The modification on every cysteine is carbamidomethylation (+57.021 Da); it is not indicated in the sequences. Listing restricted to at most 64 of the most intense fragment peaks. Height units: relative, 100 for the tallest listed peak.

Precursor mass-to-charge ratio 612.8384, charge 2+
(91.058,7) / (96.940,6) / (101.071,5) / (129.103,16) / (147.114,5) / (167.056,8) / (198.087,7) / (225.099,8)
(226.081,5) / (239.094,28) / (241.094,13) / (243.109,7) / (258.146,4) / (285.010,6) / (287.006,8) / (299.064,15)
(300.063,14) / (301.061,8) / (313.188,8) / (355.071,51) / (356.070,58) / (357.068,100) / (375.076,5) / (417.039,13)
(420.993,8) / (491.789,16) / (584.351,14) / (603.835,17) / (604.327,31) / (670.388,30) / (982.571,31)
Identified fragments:
101.071  a1
129.103  y1-H2O
147.114  y1
225.099  b2-H2O
226.081  b2-NH3
243.109  b2
258.146  y2-NH3
313.188  int PSK
491.789  y9(2+)
603.835  prec-H2O(2+)
604.327  prec-NH3(2+)
670.388  y6
982.571  y9
Peptide call: QNPSKPAVQQK, probability 90%
Mods: none; Calculated mass: 1223.6622 Da; Share of listed intensity explained: 33%; Cleavages seen: 3 of 10; Taxon: Drosophila melanogaster

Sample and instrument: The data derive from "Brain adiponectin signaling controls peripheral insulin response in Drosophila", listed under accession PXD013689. Sample: Drosophila melanogaster. Sample details: material: whole larvae lysate; extract: anti-Myc immunoprecipitation. The peptides come from proteins digested with trypsin. Spectra from Q Exactive.